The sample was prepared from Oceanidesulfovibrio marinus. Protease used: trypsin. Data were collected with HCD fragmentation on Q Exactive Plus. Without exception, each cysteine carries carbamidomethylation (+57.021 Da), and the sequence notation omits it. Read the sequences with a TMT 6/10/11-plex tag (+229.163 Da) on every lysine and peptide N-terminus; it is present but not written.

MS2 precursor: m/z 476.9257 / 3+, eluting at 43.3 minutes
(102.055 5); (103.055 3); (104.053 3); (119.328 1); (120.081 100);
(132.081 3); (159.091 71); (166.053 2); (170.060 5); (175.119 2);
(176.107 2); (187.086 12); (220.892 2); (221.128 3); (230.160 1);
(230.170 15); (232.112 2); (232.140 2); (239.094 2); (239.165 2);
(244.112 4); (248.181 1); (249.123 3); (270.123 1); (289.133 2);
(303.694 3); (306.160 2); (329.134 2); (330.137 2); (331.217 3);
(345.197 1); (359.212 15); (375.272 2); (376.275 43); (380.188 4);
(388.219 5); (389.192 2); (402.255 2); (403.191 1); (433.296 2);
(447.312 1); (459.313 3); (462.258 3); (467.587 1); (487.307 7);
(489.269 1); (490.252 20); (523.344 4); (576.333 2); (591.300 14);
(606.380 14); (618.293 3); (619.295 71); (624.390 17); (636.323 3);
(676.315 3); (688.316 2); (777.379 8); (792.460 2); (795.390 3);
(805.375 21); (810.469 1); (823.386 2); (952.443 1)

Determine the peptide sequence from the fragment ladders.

The precursor ion at m/z 476.9257 carries charge 3+, so its neutral mass is 1427.755 Da.

Series: y; read from: C-terminus; start: water plus a proton (19.018):
y1 376.275: +357.257 = K(+229.16)
y3 624.390: +248.115 = perhaps F + T (order unknown)
y4 810.469: +186.079 = W
Whole peptide (MH+) minus the last y ion: 618.29 = residues left unassigned

From the N-terminus, the b series, with one proton (1.007) as its origin:
b1 359.212: +358.205 = E with the terminal +229.16
b2 490.252: +131.040 = M
b3 619.295: +129.043 = E
b4 805.375: +186.080 = W
b5 952.443: +147.068 = F
From the last b ion to the whole peptide (MH+ - H2O): 458.31 = perhaps K(+229.16) + T (order unknown)

From b 952.443, y 376.275 and the neutral mass: 101.05 = T

The peptide EMEWFTK is the match, with a theoretical mass of 1427.752 Da.

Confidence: 0.99
Peak assignments: imm. E at 102.06; imm. M at 104.05; imm. F at 120.08; imm. W at 159.09; int FT-CO at 221.13; y2-H2O 2+ at 230.16; whole tag at 230.17; y2 2+ at 239.17; int FT at 249.12; y3-H2O 2+ at 303.69; a1 at 331.22; b1 at 359.21; y1 at 376.28; y2-H2O at 459.31; a2 at 462.26; b2 at 490.25; a3 at 591.30; y3-H2O at 606.38; b3 at 619.30; y3 at 624.39; a4 at 777.38; y4-H2O at 792.46; b4 at 805.38; y4 at 810.47; b5 at 952.44